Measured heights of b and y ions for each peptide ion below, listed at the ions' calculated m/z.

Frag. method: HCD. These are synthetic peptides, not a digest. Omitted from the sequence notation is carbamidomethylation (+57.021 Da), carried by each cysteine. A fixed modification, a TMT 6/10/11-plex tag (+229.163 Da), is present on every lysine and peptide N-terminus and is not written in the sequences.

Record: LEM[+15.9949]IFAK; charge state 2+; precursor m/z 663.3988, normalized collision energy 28
343.254 91 b1
376.276 57 y1
447.313 72 y2
472.297 100 b2
594.381 88 y3
619.332 39 b3
707.465 44 y4
732.416 38 b4
854.501 47 y5
879.485 28 b5
950.522 18 b6
983.543 47 y6

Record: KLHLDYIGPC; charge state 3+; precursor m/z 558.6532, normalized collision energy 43
179.048 20 y1
276.101 30 y2
294.218 3 b1 2+
333.123 9 y3
350.760 6 b2 2+
419.289 26 b3 2+
475.831 7 b4 2+
533.345 100 b5 2+
587.428 4 b1
614.876 8 b6 2+
699.929 1 b8 2+

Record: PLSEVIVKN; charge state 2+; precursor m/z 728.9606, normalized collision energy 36
440.307 36 b2
490.319 39 y2
589.387 44 y3
656.382 56 b4
662.934 77 b8 2+
702.471 34 y4
755.450 100 b5
801.540 20 y5
868.534 88 b6
930.582 16 y6
967.603 58 b7
1017.614 35 y7

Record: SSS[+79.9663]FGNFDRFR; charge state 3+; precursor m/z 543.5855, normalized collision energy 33
175.119 33 y1
239.648 100 y3 2+
317.202 9 b1
322.187 12 y2
370.696 8 y5 2+
404.234 3 b2
427.717 8 y6 2+
456.228 20 y7 2+
478.288 7 y3
529.762 68 y8 2+
593.315 5 y4
1151.461 2 b8

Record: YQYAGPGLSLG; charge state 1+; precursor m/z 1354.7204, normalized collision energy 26
393.234 9 b1
521.292 27 b2
543.314 14 y6
600.335 9 y7
671.372 4 y8
684.355 50 b3
755.393 100 b4
812.414 69 b5
834.436 4 y9
909.467 3 b6
962.494 6 y10
966.488 19 b7
1079.572 66 b8
1166.604 46 b9
1279.688 45 b10

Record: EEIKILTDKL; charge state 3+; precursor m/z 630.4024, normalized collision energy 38
359.213 21 b1
466.305 3 y6 2+
479.802 46 b4 2+
488.255 33 b2
489.360 80 y2
536.344 42 b5 2+
592.886 48 b6 2+
601.339 15 b3
604.387 17 y3
643.410 17 b7 2+
644.934 20 y7 2+
700.924 100 b8 2+
705.434 45 y4
765.997 25 y9 2+
818.518 34 y5
931.603 17 y6
958.597 5 b4
1071.681 4 b5
1184.766 3 b6

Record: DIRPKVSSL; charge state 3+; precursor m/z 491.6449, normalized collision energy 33
132.102 2 y1
219.134 3 y2
307.695 7 b3 2+
345.197 56 b1
430.276 2 y6 2+
458.281 3 b2
508.327 17 y7 2+
564.869 100 y8 2+
859.545 5 y6

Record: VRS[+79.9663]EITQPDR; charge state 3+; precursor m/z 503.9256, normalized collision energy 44
175.119 100 y1
194.103 1 y3 2+
243.174 28 b2 2+
290.146 5 y2
326.673 12 b3 2+
329.239 11 b1
387.199 34 y3
391.194 3 b4 2+
447.736 3 b5 2+
485.340 3 b2
515.257 11 y4
610.816 1 b8 2+
616.305 27 y5
729.389 11 y6
858.432 5 y7

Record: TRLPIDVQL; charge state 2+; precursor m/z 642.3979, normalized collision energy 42
132.102 3 y1
260.160 2 y2
331.218 1 b1
349.232 4 b4 2+
405.774 4 b5 2+
463.287 100 b6 2+
487.319 4 b2
512.821 4 b7 2+
576.851 4 b8 2+
600.403 1 b3
810.540 1 b5
925.567 15 b6
1024.635 1 b7

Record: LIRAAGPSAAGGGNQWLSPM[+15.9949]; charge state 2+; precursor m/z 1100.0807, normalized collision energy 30
166.053 11 y1
263.106 87 y2
343.254 4 b1
350.138 38 y3
456.338 2 b2
463.222 2 y4
612.439 3 b3
649.301 2 y5
654.883 1 b13 2+
683.477 3 b4
711.904 5 b14 2+
754.514 8 b5
775.934 40 b15 2+
811.535 7 b6
868.973 55 b16 2+
925.515 70 b17 2+
969.031 100 b18 2+
995.620 2 b8
1017.558 4 b19 2+
1066.657 7 b9
1137.694 10 b10
1194.716 5 b11
1251.737 3 b12
1308.759 2 b13
1422.802 4 b14
1445.648 2 y15
1550.860 7 b15
1736.939 5 b16
1850.023 9 b17
1937.055 10 b18

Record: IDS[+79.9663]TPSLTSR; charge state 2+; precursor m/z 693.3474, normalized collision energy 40
175.119 81 y1
262.151 22 y2
343.254 47 b1
363.199 17 y3
381.211 13 y7 2+
458.281 100 b2
476.283 12 y4
563.315 6 y5
660.367 45 y6
761.415 17 y7
910.412 3 b6

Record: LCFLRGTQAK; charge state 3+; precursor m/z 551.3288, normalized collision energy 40
224.160 2 y2 2+
343.254 46 b1
376.276 98 y1
445.274 7 y6 2+
447.313 92 y2
460.273 22 b5 2+
488.784 2 b6 2+
501.816 6 y7 2+
503.285 97 b2
539.307 4 b7 2+
575.371 45 y3
603.337 15 b8 2+
638.855 9 b9 2+
650.353 100 b3
655.366 45 y9 2+
676.419 22 y4
733.441 78 y5
763.437 49 b4
919.539 3 b5
976.560 2 b6
1077.608 4 b7
1205.666 4 b8
1276.703 5 b9
1309.725 3 y9

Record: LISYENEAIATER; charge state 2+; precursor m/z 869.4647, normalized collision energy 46
175.119 67 y1
304.162 12 y2
343.254 100 b1
405.209 7 y3
456.338 40 b2
476.246 12 y4
543.370 34 b3
589.330 6 y5
660.367 22 y6
706.434 21 b4
789.410 2 y7
835.476 35 b5
903.453 10 y8
949.519 19 b6
1032.496 2 y9
1078.562 13 b7
1149.599 5 b8
1195.559 3 y10
1282.591 5 y11
1395.675 3 y12